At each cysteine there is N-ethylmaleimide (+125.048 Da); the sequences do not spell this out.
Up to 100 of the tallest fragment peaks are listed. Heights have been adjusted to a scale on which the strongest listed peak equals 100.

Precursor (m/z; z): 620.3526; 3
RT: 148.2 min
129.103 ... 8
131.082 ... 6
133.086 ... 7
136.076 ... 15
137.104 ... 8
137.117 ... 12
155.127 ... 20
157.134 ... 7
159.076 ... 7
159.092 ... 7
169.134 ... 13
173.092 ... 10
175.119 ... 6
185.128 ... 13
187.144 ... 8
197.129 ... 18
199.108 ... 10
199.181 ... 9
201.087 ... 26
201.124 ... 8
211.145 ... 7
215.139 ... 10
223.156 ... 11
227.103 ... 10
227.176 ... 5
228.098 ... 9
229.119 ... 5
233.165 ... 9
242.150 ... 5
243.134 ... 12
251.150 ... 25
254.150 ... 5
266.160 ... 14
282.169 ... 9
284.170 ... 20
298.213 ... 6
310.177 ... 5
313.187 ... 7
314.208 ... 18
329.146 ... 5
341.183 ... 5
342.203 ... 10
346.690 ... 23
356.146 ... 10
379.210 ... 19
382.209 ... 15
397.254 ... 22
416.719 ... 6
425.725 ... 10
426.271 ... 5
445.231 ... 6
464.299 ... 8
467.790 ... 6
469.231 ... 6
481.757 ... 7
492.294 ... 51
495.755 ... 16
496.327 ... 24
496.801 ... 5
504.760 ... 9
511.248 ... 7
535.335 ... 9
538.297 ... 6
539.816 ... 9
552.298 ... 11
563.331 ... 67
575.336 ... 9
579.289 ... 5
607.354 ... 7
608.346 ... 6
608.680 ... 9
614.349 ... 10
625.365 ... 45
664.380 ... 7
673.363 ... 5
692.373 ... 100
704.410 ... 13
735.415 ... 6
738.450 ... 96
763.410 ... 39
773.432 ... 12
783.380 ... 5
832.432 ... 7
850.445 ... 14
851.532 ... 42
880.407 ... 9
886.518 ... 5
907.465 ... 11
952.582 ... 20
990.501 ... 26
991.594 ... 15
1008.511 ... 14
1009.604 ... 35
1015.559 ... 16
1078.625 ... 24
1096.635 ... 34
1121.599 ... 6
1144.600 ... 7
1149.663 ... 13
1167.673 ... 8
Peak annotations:
155.13,y1
284.17,y2
397.25,y3
496.33,y4
625.37,y5
313.19,y5++
738.45,y6
851.53,y7
426.27,y7++
952.58,y8
1009.60,y9
1096.64,y10
1167.67,y11
251.15,b2
379.21,b4
492.29,b5
563.33,b6
282.17,b6++
692.37,b7
346.69,b7++
763.41,b8
382.21,b8++
850.45,b9
425.73,b9++
907.47,b10
1008.51,b11
504.76,b11++
1121.60,b12
137.12,y1-H2O
266.16,y2-H2O
607.35,y5-H2O
467.79,y8-H2O++
991.59,y9-H2O
1078.63,y10-H2O
539.82,y10-H2O++
1149.66,y11-H2O
575.34,y11-H2O++
832.43,b9-H2O
416.72,b9-H2O++
445.23,b10-H2O++
990.50,b11-H2O
495.76,b11-H2O++
552.30,b12-H2O++
673.36,b14-H2O++
223.16,a2
464.30,a5
535.34,a6
664.38,a7
735.42,a8
614.35,precursor-H2O+++
131.08,internal-AS-CO
157.13,internal-AI-CO
159.08,internal-AS
173.09,internal-AE-CO
185.13,internal-AI
187.14,internal-TL-CO
197.13,internal-TL-H2O
199.18,internal-LL-CO
201.09,internal-AE
201.12,internal-EV-CO
215.14,internal-TL
227.18,internal-LL
229.12,internal-EV
242.15,internal-LGA
243.13,internal-LE
342.20,internal-LEV
Assignment: HLGAIAEASGTLLEVLEK(+8) - near certain
Mods: a heavy SILAC label on K18; Chemical formula: C76[13C]6H139N19[15N]2O27; Bond coverage: 15 of 17; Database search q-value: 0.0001; Source protein: Peroxisomal multifunctional enzyme type 2 (Mfe2, Q9VXJ0); Residues the ladder does not order: H1-L2, G3-A4

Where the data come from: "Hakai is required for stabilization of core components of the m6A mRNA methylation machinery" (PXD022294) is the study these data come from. The analysed material came from Drosophila melanogaster. Cleavage enzyme: trypsin. Tandem mass spectra were obtained on Q Exactive Plus by means of HCD fragmentation.